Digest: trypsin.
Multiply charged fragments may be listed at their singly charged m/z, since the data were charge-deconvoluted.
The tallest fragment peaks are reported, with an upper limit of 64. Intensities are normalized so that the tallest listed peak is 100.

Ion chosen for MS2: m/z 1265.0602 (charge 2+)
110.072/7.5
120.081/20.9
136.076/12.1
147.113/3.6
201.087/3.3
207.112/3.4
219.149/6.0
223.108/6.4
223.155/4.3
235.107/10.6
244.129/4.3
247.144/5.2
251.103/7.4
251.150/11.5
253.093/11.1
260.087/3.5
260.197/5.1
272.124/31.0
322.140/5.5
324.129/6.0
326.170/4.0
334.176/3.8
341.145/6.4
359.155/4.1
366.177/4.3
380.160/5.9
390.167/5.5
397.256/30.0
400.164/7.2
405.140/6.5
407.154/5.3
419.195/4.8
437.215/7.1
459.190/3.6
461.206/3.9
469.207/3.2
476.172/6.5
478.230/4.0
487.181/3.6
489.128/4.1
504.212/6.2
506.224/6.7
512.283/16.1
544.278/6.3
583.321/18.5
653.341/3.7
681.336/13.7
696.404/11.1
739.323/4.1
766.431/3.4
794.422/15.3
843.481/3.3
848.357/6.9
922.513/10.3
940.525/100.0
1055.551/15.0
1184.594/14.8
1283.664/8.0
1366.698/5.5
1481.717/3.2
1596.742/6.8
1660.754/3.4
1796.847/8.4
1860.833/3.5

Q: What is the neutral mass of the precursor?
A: 2528.106 Da [(m/z − 1.00728) × 2].

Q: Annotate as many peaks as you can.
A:
* 147.113 = y1
* 260.197 = y2
* 397.256 = y3
* 512.283 = y4
* 583.321 = y5
* 696.404 = y6
* 940.525 = y8
* 1055.551 = y9
* 1184.594 = y10
* 1283.664 = y11
* 1660.754 = y14
* 1860.833 = y16
* 272.124 = b3
* 419.195 = b4
* 506.224 = b5
* 922.513 = y8-H2O
* 1366.698 = y12-CH4SO
* 244.129 = a3
* 478.230 = a5
* 201.087 = internal AE
* 207.112 = internal FS-CO
* 219.149 = internal VF-CO
* 223.108 = internal SY-CO
* 223.155 = internal HL-CO
* 235.107 = internal FS
* 247.144 = internal VF
* 251.103 = internal SY
* 251.150 = internal HL
* 253.093 = internal DH
* 322.140 = internal SYA
* 324.129 = internal ADH
* 334.176 = internal VFS
* 366.177 = internal DHL
* 437.215 = internal LADH
* 469.207 = internal FSYA
* 544.278 = internal PFLAD
* 681.336 = internal PFLADH
* 110.072 = immonium H
* 120.081 = immonium F
* 136.076 = immonium Y

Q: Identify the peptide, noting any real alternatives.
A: GDVFSYAEDDM(+15.99)VEDPFLADHLK (confidence 99%)